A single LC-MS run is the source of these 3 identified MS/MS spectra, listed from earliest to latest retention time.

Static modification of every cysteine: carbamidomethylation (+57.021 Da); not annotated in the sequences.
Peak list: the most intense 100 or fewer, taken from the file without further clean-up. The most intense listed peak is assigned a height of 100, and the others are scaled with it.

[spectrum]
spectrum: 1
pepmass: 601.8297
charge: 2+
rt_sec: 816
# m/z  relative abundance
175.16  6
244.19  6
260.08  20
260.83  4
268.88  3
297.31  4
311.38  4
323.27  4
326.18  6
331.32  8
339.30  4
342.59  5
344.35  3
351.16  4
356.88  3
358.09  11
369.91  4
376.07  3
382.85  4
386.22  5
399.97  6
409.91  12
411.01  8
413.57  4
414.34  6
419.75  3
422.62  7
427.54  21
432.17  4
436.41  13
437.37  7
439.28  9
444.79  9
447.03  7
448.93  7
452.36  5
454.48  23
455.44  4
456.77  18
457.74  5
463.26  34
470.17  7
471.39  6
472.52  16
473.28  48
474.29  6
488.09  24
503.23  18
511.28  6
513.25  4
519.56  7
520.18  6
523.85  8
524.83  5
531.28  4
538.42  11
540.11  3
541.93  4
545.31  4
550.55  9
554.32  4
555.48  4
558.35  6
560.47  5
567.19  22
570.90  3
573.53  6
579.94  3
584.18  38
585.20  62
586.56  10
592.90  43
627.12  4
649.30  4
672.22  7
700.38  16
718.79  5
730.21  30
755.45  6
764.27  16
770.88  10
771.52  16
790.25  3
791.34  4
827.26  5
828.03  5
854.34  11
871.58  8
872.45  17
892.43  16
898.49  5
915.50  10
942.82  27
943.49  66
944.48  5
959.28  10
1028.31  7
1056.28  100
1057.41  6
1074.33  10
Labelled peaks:
y2 +LK	260.08
y3 +A	331.32
y4 +T	432.17
y5 +A	503.23
y7 +QV	730.21
b2 +SR	244.19
b3 +N	358.09
b4 +D	473.28
b6 +QV	700.38
b7 +A	771.52
b8 +T	872.45
b9 +A	943.49
b10 +L	1056.28
b5-NH3	584.18
b8-H2O	854.34
a9	915.50
prec-H2O²⁺	592.90
b4 13C	474.29
b9 13C	944.48
b10 13C	1057.41
Candidates:
- SRNDQVATALK - secure
Modifications: none
Molecular formula: C49H87N17O18
Calculated mass: 1201.6415 Da
From protein: Argininosuccinate lyase (argH, A0A2T5IPF2)
Position in protein: 107-117
Residues whose order the peaks leave open: S1-R2, Q5-V6

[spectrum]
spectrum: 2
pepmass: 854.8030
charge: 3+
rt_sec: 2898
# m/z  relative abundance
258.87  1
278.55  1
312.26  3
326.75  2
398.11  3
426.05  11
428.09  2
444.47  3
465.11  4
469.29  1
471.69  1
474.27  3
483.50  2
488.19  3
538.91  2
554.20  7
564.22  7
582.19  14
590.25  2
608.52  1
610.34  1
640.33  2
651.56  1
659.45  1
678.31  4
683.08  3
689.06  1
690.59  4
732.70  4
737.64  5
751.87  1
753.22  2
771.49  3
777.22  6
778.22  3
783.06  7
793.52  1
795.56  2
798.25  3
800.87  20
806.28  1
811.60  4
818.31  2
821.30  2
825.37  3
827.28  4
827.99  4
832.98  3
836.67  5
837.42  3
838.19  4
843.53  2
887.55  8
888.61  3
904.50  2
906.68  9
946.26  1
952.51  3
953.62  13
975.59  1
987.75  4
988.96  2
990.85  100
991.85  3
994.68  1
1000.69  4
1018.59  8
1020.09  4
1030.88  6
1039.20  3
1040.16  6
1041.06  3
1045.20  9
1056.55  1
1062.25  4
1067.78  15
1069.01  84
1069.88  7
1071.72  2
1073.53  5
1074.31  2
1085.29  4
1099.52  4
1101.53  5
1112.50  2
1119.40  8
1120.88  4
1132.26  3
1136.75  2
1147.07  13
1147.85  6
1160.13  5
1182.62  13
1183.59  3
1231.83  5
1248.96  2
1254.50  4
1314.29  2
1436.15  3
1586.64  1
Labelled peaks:
y14²⁺	771.49
y18²⁺	990.85
y20²⁺ +GV	1069.01
y22²⁺ +GV	1147.07
y23²⁺ +A	1182.62
b7	582.19
b19²⁺	906.68
b21²⁺ +AR	1020.09
y7²⁺ or b5	426.05
Candidates:
- VVAGVGVPQITAIYDAASVAREYGR - probable
Modifications: none
Molecular formula: C114H184N32O35
Calculated mass: 2561.3602 Da
From protein: Inosine-5'-monophosphate dehydrogenase (guaB, A0A2T5IIF9)
Position in protein: 314-338
Residues whose order the peaks leave open: G4-V5, G6-V7, P8-T11, A12-V19, A20-R21, E22-R25

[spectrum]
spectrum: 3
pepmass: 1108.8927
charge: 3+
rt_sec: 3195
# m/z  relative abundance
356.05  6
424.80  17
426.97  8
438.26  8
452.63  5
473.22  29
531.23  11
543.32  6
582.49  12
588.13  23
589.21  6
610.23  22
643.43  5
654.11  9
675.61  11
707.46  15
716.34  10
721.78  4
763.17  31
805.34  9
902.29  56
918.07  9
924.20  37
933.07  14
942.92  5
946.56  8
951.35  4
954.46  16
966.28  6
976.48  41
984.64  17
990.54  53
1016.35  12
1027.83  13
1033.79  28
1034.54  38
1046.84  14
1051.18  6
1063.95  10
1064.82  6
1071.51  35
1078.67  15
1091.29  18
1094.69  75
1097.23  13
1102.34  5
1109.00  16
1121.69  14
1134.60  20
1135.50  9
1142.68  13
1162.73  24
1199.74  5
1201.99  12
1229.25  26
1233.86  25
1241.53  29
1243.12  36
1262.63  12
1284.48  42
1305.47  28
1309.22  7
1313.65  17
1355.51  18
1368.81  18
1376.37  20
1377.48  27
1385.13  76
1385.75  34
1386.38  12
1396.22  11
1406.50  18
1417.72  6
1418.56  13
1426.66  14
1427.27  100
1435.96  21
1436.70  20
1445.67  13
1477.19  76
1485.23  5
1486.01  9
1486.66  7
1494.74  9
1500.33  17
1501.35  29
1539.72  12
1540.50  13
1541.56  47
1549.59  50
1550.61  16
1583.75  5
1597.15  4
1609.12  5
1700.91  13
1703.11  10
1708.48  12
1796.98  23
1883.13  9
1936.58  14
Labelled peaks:
y4	473.22
y5 +D	588.13
y6 +K	716.34
y8 +AD	902.29
y10 +FL	1162.73
y12 +ED	1406.50
y17²⁺	1016.35
y18²⁺ +R	1094.69
y20²⁺ +VD	1201.99
y24²⁺	1385.13
y24³⁺	924.20
y25²⁺ +T	1435.96
y26²⁺ +V	1485.23
y26³⁺	990.54
y27²⁺ +E	1549.59
y27³⁺	1033.79
y28³⁺ +I	1071.51
b23²⁺	1305.47
b27²⁺	1540.50
y28-H2O²⁺	1597.15
b25-H2O²⁺	1417.72
b26³⁺ or y26-H2O³⁺	984.64
b25²⁺ or y25-H2O²⁺	1426.66
y5 13C	589.21
Candidates:
- IIEVTPNGVVDRMETTYEDFLADKDVQAR - secure
Modifications: none
Molecular formula: C144H230N38O50S
Calculated mass: 3323.6344 Da
From protein: ATPase subunit of ABC transporter with duplicated ATPase domains (C8U37_1239, A0A2T5IBQ4)
Position in protein: 507-535
Residues whose order the peaks leave open: P6-V9, V10-D11, M13-Y17, E18-D19, F20-L21, A22-D23, V26-Q27, A28-R29

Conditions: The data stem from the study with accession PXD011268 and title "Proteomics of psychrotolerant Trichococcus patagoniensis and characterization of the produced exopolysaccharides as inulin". The sample under study is from Trichococcus patagoniensis. Sample conditions: strain: DSM 18806T; material: cells; treatment: growth at 0 °C; extract: French press lysate, in-gel tryptic digest; fraction: gel slice b. The digestion used trypsin. Fragmentation was carried out by CID, with LTQ Orbitrap as the instrument. Low-resolution MS/MS; allow 0.5 m/z on fragment masses.